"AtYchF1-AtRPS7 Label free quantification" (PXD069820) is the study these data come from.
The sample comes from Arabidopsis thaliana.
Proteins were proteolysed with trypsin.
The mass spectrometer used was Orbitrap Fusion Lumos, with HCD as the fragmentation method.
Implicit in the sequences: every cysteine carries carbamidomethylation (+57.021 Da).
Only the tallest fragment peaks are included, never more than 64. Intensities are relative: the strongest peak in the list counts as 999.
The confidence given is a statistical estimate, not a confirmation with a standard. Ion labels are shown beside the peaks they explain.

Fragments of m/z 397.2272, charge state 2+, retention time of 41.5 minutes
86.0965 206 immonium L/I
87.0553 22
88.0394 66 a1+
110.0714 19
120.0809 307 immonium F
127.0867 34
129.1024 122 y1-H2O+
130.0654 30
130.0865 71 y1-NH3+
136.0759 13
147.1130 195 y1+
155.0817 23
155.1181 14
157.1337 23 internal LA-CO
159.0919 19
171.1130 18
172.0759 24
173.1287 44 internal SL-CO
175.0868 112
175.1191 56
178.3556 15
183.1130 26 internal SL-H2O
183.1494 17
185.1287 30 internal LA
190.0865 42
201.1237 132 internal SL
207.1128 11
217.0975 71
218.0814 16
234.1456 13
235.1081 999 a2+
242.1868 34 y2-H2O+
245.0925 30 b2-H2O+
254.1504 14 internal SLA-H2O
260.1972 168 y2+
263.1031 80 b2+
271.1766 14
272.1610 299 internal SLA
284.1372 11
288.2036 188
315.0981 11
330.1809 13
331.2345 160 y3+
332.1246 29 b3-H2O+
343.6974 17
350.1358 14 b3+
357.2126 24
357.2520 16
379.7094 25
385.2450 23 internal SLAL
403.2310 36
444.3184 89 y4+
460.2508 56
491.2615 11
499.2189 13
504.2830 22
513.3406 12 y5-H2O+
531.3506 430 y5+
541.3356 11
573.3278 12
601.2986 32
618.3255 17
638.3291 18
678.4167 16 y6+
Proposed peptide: DFSLALK
Chance of being right: 0.99
Other possibilities: -
PTMs: none
Elemental formula: C37H60N8O11
Theoretical neutral mass: 792.4382 Da
Error: +2.1 ppm
Explained intensity: 76%
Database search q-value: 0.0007
Residues the ladder does not order: none